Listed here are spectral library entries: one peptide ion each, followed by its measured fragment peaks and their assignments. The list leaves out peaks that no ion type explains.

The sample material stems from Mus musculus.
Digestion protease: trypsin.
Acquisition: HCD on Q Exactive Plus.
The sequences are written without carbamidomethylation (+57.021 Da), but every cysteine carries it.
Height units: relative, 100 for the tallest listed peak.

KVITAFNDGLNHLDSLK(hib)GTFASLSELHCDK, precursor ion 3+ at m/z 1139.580
101.107 -- 7 = a1
110.071 -- 41 = H immonium
120.081 -- 8 = F immonium
129.103 -- 100 = y1-H2O
187.144 -- 9 = int. IT-CO
197.128 -- 6 = int. IT-H2O
200.176 -- 11 = a2
210.160 -- 11 = b2-H2O
211.145 -- 7 = b2-NH3
215.141 -- 5 = int. IT
223.155 -- 4 = int. HL-CO
228.171 -- 15 = b2
251.151 -- 5 = int. HL
252.109 -- 6 = int. NH
298.097 -- 11 = int. HC
313.261 -- 13 = a3
320.161 -- 4 = int. TAF
323.242 -- 13 = b3-H2O
341.256 -- 17 = b3
366.179 -- 4 = int. HLD
404.162 -- 4 = y3-H2O
413.124 -- 7 = int. HCD
422.169 -- 34 = y3
424.292 -- 5 = b4-H2O
442.304 -- 7 = b4
467.229 -- 4 = int. SELH
513.342 -- 12 = b5
541.218 -- 4 = y4-H2O
559.230 -- 47 = y4
655.849 -- 5 = b12²⁺
660.419 -- 5 = b6
672.318 -- 17 = y5
712.395 -- 4 = b13²⁺
801.359 -- 6 = y6
804.906 -- 5 = b15-NH3²⁺
888.389 -- 22 = y7
1001.482 -- 12 = y8
1088.498 -- 18 = y9
1122.562 -- 7 = y19²⁺
1156.614 -- 6 = b11-NH3
1159.541 -- 16 = y10
1173.621 -- 10 = b11
1179.574 -- 4 = y20²⁺
1256.651 -- 4 = b23-NH3²⁺
1264.616 -- 4 = y22²⁺
1306.606 -- 6 = y11
1310.705 -- 4 = b12
1407.656 -- 6 = y12
1452.705 -- 7 = y25²⁺
1464.698 -- 17 = y13
1488.206 -- 5 = y26²⁺
1595.280 -- 4 = y28²⁺
1678.805 -- 5 = y14
Reliability: 90%

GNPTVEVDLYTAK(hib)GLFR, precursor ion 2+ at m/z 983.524
136.076 -- 3 = Y immonium
155.046 -- 4 = b2-NH3
158.093 -- 4 = y1-NH3
171.113 -- 26 = int. GL
172.072 -- 13 = b2
173.129 -- 5 = int. TV-CO
175.120 -- 20 = y1
181.098 -- 61 = int. PT-H2O
183.114 -- 5 = int. TV-H2O
199.108 -- 36 = int. PT
201.124 -- 10 = int. TV
211.108 -- 3 = int. VE-H2O
212.104 -- 3 = int. NP
229.119 -- 12 = int. VE
252.098 -- 10 = b3-NH3
269.125 -- 4 = b3
272.162 -- 3 = int. K(hib)G
280.166 -- 28 = int. PTV-H2O
298.177 -- 14 = int. PTV
305.162 -- 5 = y2-NH3
322.188 -- 11 = y2
328.187 -- 3 = int. VEV
330.170 -- 4 = int. TVE
343.201 -- 3 = int. AK(hib)G
344.146 -- 4 = int. EVD
352.162 -- 45 = b4-H2O
353.144 -- 13 = b4-NH3
370.173 -- 8 = b4
385.245 -- 3 = int. K(hib)GL
387.224 -- 3 = int. TAK(hib)
427.220 -- 36 = int. PTVE
429.239 -- 3 = int. TVEV
435.274 -- 3 = y3
443.216 -- 3 = int. VEVD
451.230 -- 13 = b5-H2O
452.216 -- 9 = b5-NH3
469.243 -- 6 = b5
475.270 -- 3 = y4-NH3
492.295 -- 24 = y4
526.292 -- 8 = int. PTVEV
550.289 -- 3 = int. YTAK(hib)
580.276 -- 4 = b6-H2O
581.259 -- 8 = b6-NH3
598.285 -- 6 = b6
641.314 -- 11 = int. PTVEVD
689.399 -- 5 = y5-NH3
697.359 -- 4 = b7
706.426 -- 18 = y5
777.465 -- 20 = y6
878.512 -- 49 = y7
1041.576 -- 67 = y8
1154.660 -- 61 = y9
1251.678 -- 3 = y10-H2O
1252.661 -- 6 = y10-NH3
1269.688 -- 100 = y10
1368.758 -- 59 = y11
1479.788 -- 10 = y12-H2O
1497.802 -- 73 = y12
1596.866 -- 22 = y13
1697.903 -- 7 = y14
Reliability: 90%

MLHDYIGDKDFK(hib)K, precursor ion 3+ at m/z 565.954
104.053 -- 38 = M immonium
110.072 -- 100 = H immonium
120.081 -- 15 = F immonium
129.103 -- 79 = y1-H2O
130.086 -- 23 = y1-NH3
136.076 -- 31 = Y immonium
147.113 -- 31 = y1
217.138 -- 99 = a2
245.133 -- 8 = b2
361.245 -- 29 = y2
366.177 -- 17 = int. LHD
367.708 -- 7 = y5-NH3²⁺
376.224 -- 9 = y5²⁺
382.194 -- 14 = b3
416.157 -- 28 = int. HDY
473.217 -- 9 = b8²⁺
477.236 -- 16 = int. DFK(hib)
484.578 -- 41 = y11³⁺
497.220 -- 22 = b4
508.318 -- 25 = y3
518.790 -- 9 = y8²⁺
522.277 -- 6 = y12³⁺
529.245 -- 21 = int. LHDY
605.334 -- 13 = y4-H2O
623.346 -- 49 = y4
632.291 -- 12 = a5
657.832 -- 8 = y10²⁺
660.286 -- 15 = b5
717.363 -- 7 = y11-H2O²⁺
726.369 -- 23 = y11²⁺
751.431 -- 15 = y5
782.901 -- 6 = y12²⁺
866.473 -- 7 = y6
905.484 -- 10 = y7-H2O
923.491 -- 33 = y7
1036.580 -- 6 = y8
1199.654 -- 13 = y9
1314.654 -- 9 = y10
1315.655 -- 14 = y10 13C
Reliability: 90%

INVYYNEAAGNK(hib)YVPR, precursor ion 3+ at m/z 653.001
102.055 -- 13 = E immonium
136.076 -- 67 = Y immonium
157.108 -- 4 = y1-H2O
169.134 -- 9 = int. VP-CO
175.120 -- 28 = y1
186.124 -- 12 = y3²⁺
197.128 -- 5 = int. VP
200.140 -- 6 = a2
211.108 -- 12 = b2-NH3
214.119 -- 15 = int. NV
216.099 -- 5 = int. NE-CO
226.084 -- 5 = int. NE-H2O
228.135 -- 78 = b2
235.145 -- 9 = int. VY-CO
244.093 -- 14 = int. NE
255.146 -- 20 = y2-NH3
263.140 -- 12 = int. VY
272.173 -- 100 = y2
278.114 -- 17 = int. YN
299.137 -- 8 = int. YY-CO
315.131 -- 7 = int. NEA
327.134 -- 9 = int. YY
327.203 -- 33 = b3
329.182 -- 9 = int. NK(hib)
354.216 -- 5 = y3-NH3
371.240 -- 29 = y3
377.182 -- 10 = int. NVY
386.203 -- 15 = int. GNK(hib)
407.158 -- 8 = int. YNE
441.175 -- 8 = int. YYN
457.239 -- 5 = int. AGNK(hib)
490.267 -- 9 = b4
492.247 -- 5 = int. NK(hib)Y
534.305 -- 70 = y4
540.244 -- 6 = int. NVYY
570.222 -- 6 = int. YYNE
574.326 -- 5 = int. K(hib)YVP
748.439 -- 28 = y5
767.371 -- 5 = b6
845.454 -- 4 = y6-NH3
862.479 -- 18 = y6
879.401 -- 7 = b7-NH3
896.424 -- 6 = b7
902.475 -- 11 = y7-NH3
919.505 -- 64 = y7
973.524 -- 10 = y8-NH3
990.539 -- 70 = y8
1061.583 -- 32 = y9
1190.617 -- 5 = y10
1191.617 -- 5 = y10 13C
Reliability: 90%

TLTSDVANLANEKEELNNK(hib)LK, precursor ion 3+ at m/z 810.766
129.102 -- 9 = y1-H2O
130.086 -- 5 = y1-NH3
147.113 -- 5 = y1
187.107 -- 5 = int. DV-CO
187.144 -- 100 = a2
215.101 -- 4 = int. DV
215.140 -- 28 = b2
260.196 -- 4 = y2
302.134 -- 4 = int. SDV
304.114 -- 11 = int. TSD
329.181 -- 4 = int. NK(hib)
474.329 -- 4 = y3
588.372 -- 6 = y4
702.416 -- 4 = y5
815.510 -- 4 = y6
871.966 -- 4 = y14²⁺
907.485 -- 8 = y15²⁺
944.545 -- 5 = y7
1055.571 -- 4 = y8-H2O
1058.058 -- 5 = y18²⁺
1073.590 -- 7 = y8
1108.573 -- 8 = y19²⁺
1201.682 -- 6 = y9
1330.720 -- 4 = y10
1515.796 -- 6 = y12
1516.809 -- 10 = y12 13C
Reliability: 90%